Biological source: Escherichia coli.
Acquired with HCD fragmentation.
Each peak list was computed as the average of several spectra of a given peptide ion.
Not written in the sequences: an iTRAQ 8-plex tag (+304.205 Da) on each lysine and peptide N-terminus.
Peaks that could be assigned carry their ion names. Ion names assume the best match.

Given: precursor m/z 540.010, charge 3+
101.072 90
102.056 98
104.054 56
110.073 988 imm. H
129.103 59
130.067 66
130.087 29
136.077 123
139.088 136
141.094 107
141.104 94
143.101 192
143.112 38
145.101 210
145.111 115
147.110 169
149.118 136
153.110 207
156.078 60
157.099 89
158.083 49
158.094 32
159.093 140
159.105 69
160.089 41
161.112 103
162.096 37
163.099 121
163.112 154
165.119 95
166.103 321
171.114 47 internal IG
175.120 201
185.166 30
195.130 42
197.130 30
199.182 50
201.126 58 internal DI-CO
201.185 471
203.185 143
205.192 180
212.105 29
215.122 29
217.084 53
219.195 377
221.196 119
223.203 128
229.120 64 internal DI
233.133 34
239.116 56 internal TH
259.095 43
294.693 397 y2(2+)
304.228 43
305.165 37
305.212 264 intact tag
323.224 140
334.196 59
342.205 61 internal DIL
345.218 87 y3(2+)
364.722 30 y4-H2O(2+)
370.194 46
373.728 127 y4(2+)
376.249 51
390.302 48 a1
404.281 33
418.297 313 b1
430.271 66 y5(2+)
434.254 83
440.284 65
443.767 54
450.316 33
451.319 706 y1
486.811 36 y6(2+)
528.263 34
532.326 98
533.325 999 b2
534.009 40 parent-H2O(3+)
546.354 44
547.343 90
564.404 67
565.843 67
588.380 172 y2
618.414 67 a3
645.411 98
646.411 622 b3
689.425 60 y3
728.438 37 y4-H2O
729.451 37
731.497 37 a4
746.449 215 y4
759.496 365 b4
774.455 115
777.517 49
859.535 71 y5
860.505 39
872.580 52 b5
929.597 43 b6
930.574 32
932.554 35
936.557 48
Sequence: IDILIGTHK
Reliability: almost certain, 99%
Modifications: only the fixed ones | Calculated mass: 1617.0075 Da | Protein match: Transcription-repair-coupling factor (mfd, P30958) | Protein positions: 704-712 | Species: Escherichia coli